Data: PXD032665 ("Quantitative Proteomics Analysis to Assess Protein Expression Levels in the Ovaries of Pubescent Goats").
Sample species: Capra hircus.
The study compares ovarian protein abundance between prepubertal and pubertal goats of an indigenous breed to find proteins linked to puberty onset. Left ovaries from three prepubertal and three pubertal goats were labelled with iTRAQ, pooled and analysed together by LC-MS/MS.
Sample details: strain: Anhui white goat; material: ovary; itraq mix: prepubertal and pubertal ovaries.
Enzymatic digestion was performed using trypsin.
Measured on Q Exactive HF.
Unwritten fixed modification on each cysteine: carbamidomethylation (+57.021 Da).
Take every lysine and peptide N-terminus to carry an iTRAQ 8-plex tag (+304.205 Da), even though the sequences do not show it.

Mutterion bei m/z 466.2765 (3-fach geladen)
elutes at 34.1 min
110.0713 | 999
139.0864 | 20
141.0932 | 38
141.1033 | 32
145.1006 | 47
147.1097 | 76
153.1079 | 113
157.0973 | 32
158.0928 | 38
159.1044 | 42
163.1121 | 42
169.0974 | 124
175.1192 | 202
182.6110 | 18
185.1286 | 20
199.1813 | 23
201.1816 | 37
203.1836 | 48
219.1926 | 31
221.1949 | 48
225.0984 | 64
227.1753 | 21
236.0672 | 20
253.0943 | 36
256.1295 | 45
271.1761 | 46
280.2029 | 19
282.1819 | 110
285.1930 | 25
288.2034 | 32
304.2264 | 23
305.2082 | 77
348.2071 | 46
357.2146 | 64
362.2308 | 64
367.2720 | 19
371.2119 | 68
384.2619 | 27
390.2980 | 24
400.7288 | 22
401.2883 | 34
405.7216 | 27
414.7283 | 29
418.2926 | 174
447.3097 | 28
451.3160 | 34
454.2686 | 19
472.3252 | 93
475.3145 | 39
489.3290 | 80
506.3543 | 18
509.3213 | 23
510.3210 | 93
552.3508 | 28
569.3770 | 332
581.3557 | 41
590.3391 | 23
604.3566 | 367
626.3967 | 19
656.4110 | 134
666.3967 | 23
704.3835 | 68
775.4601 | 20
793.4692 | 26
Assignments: 175.1192 = y1 +R; 288.2034 = y2 +L; 401.2883 = y3 +L; 472.3252 = y4 +A; 569.3770 = y5 +P; 285.1930 = y5++; 656.4110 = y6 +S; 793.4692 = y7 +H; 418.2926 = b1 +I; 489.3290 = b2 +A; 604.3566 = b3 +D; 371.2119 = b4++ +H; 414.7283 = b5++ +S; 158.0928 = y1-NH3; 271.1761 = y2-NH3; 384.2619 = y3-NH3; 552.3508 = y5-NH3; 775.4601 = y7-H2O; 405.7216 = b5-H2O++; 390.2980 = a1; 141.1033 = int(PA-CO); 169.0974 = int(PA); 185.1286 = int(AL); 199.1813 = int(LL-CO); 225.0984 = int(HS); 227.1753 = int(LL); 253.0943 = int(DH); 256.1295 = int(SPA); 282.1819 = int(PAL); 110.0713 = Imm-H
First choice: IADHSPALLR
Chance of being right: 99%
Mods: only the fixed ones; Formula: C55[13C]7H105N18[15N]O17; Precursor neutral mass: 1395.808 Da; Order not shown by the fragments: none